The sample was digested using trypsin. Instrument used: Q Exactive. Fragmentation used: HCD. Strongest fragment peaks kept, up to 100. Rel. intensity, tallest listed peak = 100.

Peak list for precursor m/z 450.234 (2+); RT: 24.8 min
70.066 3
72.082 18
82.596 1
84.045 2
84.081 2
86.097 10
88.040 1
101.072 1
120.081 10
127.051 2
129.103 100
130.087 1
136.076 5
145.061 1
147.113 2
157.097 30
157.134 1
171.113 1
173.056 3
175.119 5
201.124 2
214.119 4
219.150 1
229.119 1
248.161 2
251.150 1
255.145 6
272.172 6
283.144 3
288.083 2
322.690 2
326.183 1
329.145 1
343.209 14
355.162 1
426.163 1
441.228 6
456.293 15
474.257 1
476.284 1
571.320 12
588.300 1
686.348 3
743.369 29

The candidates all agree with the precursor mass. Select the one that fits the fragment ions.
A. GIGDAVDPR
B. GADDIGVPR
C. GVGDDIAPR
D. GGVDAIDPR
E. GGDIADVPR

C. The b and y ions that match come to 3 for A, 2 for B, 10 for C, 6 for D and 2 for E.

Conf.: confident
Explained peaks: a(2) 129.10, b(2) 157.10, y(7) 743.37, Imm-V 72.08, y(4) 456.29, y(3) 343.21, y(5) 571.32, Imm-L/I 86.10, y(2) 272.17, y(2)-NH3 255.15, prec-H2O^2 441.23, y(1) 175.12, b(3) 214.12, y(6) 686.35, Imm-P 70.07, internal GD 173.06, internal DI-CO 201.12, internal GDD 288.08, b(5)-H2O 426.16, Imm-D 88.04, b(4) 329.15, y(3)-NH3 326.18, internal GD-CO 145.06, internal DI 229.12